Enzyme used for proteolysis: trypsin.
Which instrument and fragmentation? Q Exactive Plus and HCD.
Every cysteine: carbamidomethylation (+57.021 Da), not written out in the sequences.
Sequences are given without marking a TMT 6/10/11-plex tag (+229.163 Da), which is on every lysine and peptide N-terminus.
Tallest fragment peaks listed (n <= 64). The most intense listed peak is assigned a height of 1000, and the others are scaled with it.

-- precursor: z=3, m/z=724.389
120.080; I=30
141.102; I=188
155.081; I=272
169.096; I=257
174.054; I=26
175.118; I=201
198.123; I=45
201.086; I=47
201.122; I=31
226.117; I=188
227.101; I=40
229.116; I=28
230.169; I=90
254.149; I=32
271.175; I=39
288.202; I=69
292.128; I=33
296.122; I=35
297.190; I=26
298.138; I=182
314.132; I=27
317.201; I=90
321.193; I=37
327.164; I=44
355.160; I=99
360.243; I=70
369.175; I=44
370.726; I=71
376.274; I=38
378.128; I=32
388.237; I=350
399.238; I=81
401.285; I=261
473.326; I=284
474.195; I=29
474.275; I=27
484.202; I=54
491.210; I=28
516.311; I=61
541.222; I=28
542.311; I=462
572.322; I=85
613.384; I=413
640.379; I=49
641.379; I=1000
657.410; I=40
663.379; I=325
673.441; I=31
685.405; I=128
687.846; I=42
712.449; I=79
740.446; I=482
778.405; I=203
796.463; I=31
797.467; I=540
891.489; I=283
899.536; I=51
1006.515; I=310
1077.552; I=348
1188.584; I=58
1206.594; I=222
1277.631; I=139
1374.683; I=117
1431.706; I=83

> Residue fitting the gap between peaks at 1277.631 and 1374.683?
The observed gap, 97.052, agrees with the residue mass of proline (P), 97.053.

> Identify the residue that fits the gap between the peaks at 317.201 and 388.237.
The peaks are 71.036 apart, matching alanine (A) with residue mass 71.037.

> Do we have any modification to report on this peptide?
Negative.

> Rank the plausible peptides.
SAPGVVGPAEADLDFDILR (confidence 99%)

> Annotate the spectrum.
120.080,imm F
141.102,AP-CO internal
155.081,PG internal
169.096,AP internal
175.118,y1
201.086,AE internal
201.122,DL-CO internal
226.117,APG internal
229.116,DL internal
230.169,cleaved tag
254.149,PGV internal
271.175,y2-NH3
288.202,y2
298.138,PAE internal
317.201,b1
355.160,GPAE internal
360.243,a2
369.175,PAEA internal
378.128,DFD internal
388.237,b2
401.285,y3
484.202,PAEAD internal
491.210,DLDF internal
516.311,y4
542.311,b4
613.384,a5
641.379,b5
663.379,y5
687.846,y12++
712.449,a6
740.446,b6
778.405,y6
797.467,b7
891.489,y7
1006.515,y8
1077.552,y9
1188.584,y10-H2O
1206.594,y10
1277.631,y11
1374.683,y12
1431.706,y13

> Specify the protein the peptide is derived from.
Filamin (Q90WF1), residues 794 to 812.